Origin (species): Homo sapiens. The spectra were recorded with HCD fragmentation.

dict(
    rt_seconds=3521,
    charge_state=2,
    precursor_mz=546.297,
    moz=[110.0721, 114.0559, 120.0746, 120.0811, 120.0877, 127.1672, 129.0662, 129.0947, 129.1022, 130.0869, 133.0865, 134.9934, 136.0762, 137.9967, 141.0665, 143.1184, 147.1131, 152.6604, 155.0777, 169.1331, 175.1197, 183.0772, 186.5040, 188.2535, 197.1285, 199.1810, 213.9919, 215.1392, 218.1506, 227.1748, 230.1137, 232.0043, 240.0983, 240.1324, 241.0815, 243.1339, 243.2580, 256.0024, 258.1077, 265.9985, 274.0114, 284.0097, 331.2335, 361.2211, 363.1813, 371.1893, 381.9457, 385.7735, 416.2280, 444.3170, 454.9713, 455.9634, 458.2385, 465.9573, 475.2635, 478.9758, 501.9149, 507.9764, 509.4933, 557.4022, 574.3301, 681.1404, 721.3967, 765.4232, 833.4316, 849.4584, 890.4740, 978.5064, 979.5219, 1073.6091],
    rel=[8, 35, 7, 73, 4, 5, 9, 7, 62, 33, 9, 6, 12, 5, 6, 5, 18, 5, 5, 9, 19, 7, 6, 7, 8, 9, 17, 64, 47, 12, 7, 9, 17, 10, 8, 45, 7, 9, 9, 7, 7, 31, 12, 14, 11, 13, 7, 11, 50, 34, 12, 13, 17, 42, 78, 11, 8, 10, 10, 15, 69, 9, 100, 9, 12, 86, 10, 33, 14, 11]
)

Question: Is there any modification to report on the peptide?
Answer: Nope.

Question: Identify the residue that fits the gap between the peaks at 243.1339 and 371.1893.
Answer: gap=128.0554; residue=glutamine (Q); residue mass=128.0586

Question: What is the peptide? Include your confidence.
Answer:
1. LEQFVNSVR (99%)

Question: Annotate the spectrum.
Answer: 175.1197: y1+, 361.2211: y3+, 475.2635: y4+, 574.3301: y5+, 721.3967: y6+, 849.4584: y7+, 978.5064: y8+, 243.1339: b2+, 371.1893: b3+, 458.2385: y4-NH3+, 416.2280: y7-H2O++, 215.1392: a2+, 230.1137: int. EQ-CO, 240.0983: int. EQ-H2O, 258.1077: int. EQ, 120.0811: Imm-F

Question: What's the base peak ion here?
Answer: m/z 721.3967 is identified as y6+, representing the last 6 residues (FVNSVR), charge 1+.